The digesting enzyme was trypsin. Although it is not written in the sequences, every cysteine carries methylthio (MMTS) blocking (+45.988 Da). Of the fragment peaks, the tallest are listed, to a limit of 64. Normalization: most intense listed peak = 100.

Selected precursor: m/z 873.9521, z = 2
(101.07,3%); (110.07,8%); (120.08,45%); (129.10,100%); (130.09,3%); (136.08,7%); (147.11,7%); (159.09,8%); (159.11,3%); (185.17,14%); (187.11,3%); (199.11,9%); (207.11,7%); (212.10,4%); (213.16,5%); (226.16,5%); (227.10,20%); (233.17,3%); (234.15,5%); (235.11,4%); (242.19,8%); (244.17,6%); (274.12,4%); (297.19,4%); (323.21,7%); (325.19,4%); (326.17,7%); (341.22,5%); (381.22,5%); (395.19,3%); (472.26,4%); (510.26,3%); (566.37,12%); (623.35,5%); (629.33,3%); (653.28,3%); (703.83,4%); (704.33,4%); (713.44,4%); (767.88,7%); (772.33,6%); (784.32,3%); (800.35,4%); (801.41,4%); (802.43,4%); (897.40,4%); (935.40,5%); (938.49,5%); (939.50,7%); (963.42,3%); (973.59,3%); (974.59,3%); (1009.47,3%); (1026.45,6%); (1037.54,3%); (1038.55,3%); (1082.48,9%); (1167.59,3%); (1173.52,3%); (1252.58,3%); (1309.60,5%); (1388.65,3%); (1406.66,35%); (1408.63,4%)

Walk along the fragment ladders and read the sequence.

With m/z 873.9521 and charge 2+, the precursor has a neutral mass of 1745.890 Da.

y fragments, read from the C-terminus, starting with one water and one proton (19.018):
y1 147.11: +128.09 = K
y2 234.15: +87.04 = S
y3 381.22: +147.07 = F
y4 510.26: +129.04 = E
y5 623.35: +113.09 = L/I
y6 772.33: +148.98 = C(+45.99)
y7 935.40: +163.07 = Y
y8 1082.48: +147.08 = F
y10 1252.58: +170.10 = a gap that may be A + V, or G + L/I (this step gives no order)
y11 1309.60: +57.02 = G
y12 1406.66: +97.06 = P
The whole peptide (MH+) lies 340.24 above the last y ion, matching unidentified residues

Reading, N- to C-terminus: {340.24}PG{170.10}FYCLEFSK (unresolved stretches are given as masses). Mass does not tell L from I, so L stands for either.

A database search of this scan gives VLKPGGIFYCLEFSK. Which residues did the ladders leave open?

- VLK: calculated 340.247, observed 340.24
- GI: calculated 170.106, observed 170.10
Whole peptide: calculated 1745.888 Da, measured 1745.890.

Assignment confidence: 99%
Labelled peaks:
y1: 147.11
y2: 234.15
y3: 381.22
y4: 510.26
y5: 623.35
y6: 772.33
y7: 935.40
y8: 1082.48
y10: 1252.58
y11: 1309.60
y12: 1406.66
y12(2+): 703.83
y13(2+): 767.88
b2: 213.16
y1-H2O: 129.10
y1-NH3: 130.09
y12-H2O: 1388.65
a2: 185.17
int. PGG: 212.10
int. PGGI: 325.19
int. PGGIF: 472.26
imm F: 120.08
imm Y: 136.08
y12(2+) iso1: 704.33